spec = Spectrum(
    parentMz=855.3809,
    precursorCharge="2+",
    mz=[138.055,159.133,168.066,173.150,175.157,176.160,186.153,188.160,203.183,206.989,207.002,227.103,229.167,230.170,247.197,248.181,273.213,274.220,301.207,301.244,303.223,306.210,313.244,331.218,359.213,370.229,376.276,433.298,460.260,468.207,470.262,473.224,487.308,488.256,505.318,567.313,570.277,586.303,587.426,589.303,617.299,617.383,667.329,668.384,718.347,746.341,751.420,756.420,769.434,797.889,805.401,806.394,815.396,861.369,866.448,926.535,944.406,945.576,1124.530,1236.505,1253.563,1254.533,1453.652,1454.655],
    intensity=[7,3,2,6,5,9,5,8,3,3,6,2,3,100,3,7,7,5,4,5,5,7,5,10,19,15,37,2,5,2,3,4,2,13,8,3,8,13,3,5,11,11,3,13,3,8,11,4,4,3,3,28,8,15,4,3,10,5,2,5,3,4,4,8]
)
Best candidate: [+229.1629]-EEEEDT[+79.9663]YEK[+229.1629]
Estimated confidence: high, 99%
Mods: a TMT 6/10/11-plex tag on the N-terminus, phosphorylation on T6 and a TMT 6/10/11-plex tag on K9; Observed mass: 1708.747 Da; Residues whose order the peaks leave open: none
Fragment annotation: cleaved tag = 230.170; y1 = 376.276; parent-98^2 = 806.394; b1 = 359.213; b5 = 861.369; b2 = 488.256; y3 = 668.384; y4-98 = 751.420; b3 = 617.299; a1 = 331.218; b6-98 = 944.406; y2 = 505.318; b4 = 746.341; a2 = 460.260; b8-98 = 1236.505; a3 = 589.303; y5-98 = 866.448; a4 = 718.347; y7-98 = 1124.530; y2-18 = 487.308

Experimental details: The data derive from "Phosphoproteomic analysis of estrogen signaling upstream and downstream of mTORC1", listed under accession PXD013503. Derived from Homo sapiens. Sample conditions: strain: MCF-7; material: cells; mixed conditions: estrogen; estrogen plus rapamycin. For these measurements the instrument was Q Exactive.